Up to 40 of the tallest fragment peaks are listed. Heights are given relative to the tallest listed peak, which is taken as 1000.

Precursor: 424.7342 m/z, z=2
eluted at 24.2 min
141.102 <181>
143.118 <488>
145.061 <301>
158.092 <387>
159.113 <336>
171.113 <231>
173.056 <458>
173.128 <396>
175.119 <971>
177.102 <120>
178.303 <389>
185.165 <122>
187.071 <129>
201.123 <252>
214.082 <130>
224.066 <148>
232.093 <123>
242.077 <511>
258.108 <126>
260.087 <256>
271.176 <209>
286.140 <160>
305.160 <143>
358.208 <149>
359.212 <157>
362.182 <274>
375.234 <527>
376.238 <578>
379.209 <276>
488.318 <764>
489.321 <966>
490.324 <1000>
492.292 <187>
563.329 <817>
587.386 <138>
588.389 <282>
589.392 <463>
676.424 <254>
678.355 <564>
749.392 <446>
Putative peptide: VADALGFR
Estimated confidence: 99%
Elemental formula: C38H61N11O11
Bond coverage: 6 of 7
Marked peaks:
143.12 a_2
158.09 y_1-17
171.11 b_2
175.12 y_1
258.11 int. ADA
286.14 b_3
305.16 y_2-17
362.18 y_3-17
379.21 y_3
492.29 y_4
563.33 y_5
678.36 y_6
749.39 y_7

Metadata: The biological source of the sample is Scylla paramamosain. Label-free proteomics of mud crab gills to study responses to low (5 ppt) and high (33 ppt) salinity compared with 25 ppt control, after 6 hours and 10 days of exposure. Three individuals per group were sampled. For digestion, trypsin was used. The fragmentation method was HCD, and the measurements were made on Orbitrap Fusion Lumos.